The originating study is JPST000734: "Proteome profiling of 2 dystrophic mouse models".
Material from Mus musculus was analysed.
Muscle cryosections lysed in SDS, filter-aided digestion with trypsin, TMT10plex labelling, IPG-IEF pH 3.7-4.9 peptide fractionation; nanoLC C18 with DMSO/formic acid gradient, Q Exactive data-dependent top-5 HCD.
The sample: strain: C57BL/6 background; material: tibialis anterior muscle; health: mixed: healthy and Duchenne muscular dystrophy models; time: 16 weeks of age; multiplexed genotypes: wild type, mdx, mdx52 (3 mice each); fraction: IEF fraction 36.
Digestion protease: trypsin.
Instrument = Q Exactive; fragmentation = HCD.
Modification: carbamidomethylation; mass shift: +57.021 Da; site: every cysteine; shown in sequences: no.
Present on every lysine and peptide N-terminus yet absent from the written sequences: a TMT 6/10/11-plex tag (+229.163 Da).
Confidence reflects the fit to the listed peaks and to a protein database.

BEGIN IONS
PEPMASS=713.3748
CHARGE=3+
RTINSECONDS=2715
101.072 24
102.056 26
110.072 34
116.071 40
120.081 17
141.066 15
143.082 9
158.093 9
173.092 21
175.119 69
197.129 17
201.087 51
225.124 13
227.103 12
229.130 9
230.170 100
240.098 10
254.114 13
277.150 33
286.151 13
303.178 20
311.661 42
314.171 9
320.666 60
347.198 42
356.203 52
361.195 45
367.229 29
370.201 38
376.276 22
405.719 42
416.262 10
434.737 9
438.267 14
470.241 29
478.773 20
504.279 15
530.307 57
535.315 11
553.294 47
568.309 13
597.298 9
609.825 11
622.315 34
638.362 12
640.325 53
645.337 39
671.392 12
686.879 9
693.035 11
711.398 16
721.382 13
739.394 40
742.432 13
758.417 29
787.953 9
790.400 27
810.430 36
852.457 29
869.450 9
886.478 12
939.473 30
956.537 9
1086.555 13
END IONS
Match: no confident match
Measured neutral mass: 2137.103 Da